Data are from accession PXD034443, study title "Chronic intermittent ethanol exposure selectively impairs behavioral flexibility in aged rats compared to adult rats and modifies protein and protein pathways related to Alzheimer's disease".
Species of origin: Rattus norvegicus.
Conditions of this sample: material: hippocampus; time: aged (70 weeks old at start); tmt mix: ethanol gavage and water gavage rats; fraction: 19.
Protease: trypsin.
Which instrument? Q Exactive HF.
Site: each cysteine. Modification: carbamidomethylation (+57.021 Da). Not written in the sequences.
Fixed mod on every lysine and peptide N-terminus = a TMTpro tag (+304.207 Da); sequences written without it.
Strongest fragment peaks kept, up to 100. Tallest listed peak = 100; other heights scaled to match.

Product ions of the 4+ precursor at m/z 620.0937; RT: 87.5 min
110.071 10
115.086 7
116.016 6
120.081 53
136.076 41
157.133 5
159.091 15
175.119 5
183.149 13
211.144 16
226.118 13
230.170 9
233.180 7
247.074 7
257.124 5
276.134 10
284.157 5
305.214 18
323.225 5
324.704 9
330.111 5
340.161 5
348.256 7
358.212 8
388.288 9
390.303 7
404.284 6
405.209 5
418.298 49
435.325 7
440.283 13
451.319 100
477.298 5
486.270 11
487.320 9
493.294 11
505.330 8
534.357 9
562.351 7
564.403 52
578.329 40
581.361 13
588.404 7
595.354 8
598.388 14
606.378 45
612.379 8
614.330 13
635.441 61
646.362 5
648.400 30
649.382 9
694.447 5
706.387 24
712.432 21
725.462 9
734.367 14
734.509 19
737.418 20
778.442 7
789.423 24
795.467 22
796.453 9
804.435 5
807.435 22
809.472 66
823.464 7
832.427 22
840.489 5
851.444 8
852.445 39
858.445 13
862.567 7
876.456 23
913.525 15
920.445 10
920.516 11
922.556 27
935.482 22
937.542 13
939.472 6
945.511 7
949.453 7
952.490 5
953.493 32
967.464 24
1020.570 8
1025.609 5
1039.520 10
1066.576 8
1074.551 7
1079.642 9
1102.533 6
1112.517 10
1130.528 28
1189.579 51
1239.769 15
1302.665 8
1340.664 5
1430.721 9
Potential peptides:
1. LCQTCYPLFQQVAIK [0.99]
Modifications: only the fixed ones; Elemental formula: C100[13C]14H183N23[15N]4O29S2; Bonds covered: 12 of 14
Assigned peaks:
451.32: y1
635.44: y3
120.08: imm. F
564.40: y2
418.30: b1
136.08: imm. Y
578.33: b2
1130.53: b6
706.39: b3
967.46: b5
789.42: b4-H2O
807.44: b4
734.51: y4
305.21: intact tag
614.33: int PLFQQ
486.27: int PLFQ
1112.52: b6-H2O
358.21: int PLF
862.57: y5
390.30: a1
949.45: b5-H2O
939.47: a5
1102.53: a6
1340.66: b8